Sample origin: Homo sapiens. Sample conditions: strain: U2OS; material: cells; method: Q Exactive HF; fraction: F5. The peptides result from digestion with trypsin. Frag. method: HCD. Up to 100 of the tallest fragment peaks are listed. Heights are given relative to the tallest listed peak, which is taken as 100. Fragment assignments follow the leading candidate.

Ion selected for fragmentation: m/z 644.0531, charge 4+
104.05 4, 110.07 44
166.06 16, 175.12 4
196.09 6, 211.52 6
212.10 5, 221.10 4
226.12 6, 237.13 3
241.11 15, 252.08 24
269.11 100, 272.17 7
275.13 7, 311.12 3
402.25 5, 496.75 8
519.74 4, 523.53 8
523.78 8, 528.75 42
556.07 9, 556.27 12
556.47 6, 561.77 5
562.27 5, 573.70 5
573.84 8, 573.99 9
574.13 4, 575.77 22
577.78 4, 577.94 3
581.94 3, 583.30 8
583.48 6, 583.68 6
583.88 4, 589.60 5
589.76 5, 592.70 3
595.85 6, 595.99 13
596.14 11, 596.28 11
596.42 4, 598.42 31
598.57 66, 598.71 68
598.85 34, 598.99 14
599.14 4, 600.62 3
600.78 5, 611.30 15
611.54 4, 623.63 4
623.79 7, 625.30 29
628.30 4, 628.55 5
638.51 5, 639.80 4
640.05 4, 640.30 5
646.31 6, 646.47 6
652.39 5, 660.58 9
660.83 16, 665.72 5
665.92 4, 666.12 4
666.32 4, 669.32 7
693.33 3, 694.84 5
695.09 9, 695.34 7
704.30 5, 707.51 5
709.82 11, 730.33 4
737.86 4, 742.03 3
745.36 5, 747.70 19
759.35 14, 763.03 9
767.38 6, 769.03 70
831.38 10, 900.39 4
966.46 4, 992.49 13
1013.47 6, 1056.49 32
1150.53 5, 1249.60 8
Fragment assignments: 175.12 is y1; 272.17 is y2; 583.30 is y5; 730.33 is y6; 831.38 is y7; 1056.49 is y9; 528.75 is y9²⁺; 625.30 is y16³⁺; 769.03 is y20³⁺; 269.11 is b2; 709.82 is b12²⁺; 759.35 is b13²⁺; 767.38 is y7-CH4SO; 992.49 is y9-CH4SO; 496.75 is y9-CH4SO²⁺; 519.74 is y9-H2O²⁺; 694.84 is y12-NH3²⁺; 241.11 is a2; 639.80 is parent-NH3⁴⁺; 104.05 is Imm-M; 110.07 is Imm-H; 640.05 is parent-NH3⁴⁺+i; 640.30 is parent-NH3⁴⁺+2i; 695.34 is y12-NH3²⁺+i
Best match: MHPNYGHGHHIHVPQTM[Oxidation]SSHPR, 0.90
PTMs: oxidation on M17; Molecular formula: C110H161N39O30S2; Calculated mass: 2572.1713 Da; Precursor mass error: +4.7 ppm; Protein match: E3 ubiquitin-protein ligase Arkadia (RNF111, Q6ZNA4); Protein positions: 779-800; Taxon: Homo sapiens; Measured neutral mass: 2572.183 Da; Order taken from the database: M1-H2, P3-G6, H7-H12, P14-Q15, S18-H20